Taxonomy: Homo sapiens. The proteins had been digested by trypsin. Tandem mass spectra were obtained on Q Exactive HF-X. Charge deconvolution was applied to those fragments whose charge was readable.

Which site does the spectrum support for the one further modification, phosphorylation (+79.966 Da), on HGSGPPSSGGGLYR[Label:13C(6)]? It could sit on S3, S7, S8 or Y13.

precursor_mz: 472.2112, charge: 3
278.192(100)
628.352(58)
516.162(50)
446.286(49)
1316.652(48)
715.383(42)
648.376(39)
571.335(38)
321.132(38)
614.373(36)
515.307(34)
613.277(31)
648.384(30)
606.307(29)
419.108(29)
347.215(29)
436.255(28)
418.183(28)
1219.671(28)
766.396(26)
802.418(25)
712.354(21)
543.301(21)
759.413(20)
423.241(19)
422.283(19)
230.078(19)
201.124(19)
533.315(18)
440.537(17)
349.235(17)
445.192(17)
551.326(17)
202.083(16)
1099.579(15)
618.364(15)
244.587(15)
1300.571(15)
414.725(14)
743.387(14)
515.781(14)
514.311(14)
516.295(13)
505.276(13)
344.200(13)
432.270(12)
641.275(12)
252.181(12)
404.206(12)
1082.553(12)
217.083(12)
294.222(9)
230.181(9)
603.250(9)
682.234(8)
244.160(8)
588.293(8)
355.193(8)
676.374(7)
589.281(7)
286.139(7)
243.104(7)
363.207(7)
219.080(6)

Placement on S3 fits b4+ at 419.108, b5+ at 516.162 and y8+ at 802.418; placement on S7 does not. S3 accounts for b4+ at 419.108, b5+ at 516.162 and y7+ at 715.383, which S8 cannot do. The signal assigned to b5+ at 516.162, y6+ at 628.352 and y7+ at 715.383 is compatible with S3 and not with Y13. Assigned site S3: HGS[Phospho]GPPSSGGGLYR[Label:13C(6)].

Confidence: 0.99
Peak assignments:
internal SGG 202.083
b4-H3PO4+ 321.132
y2+ 344.200
b5-H3PO4+ 418.183
b4+ 419.108
y4+ 514.311
b5+ 516.162
y5+ 571.335
y6+ 628.352
b7-H2O+ 682.234
y7+ 715.383
y8+ 802.418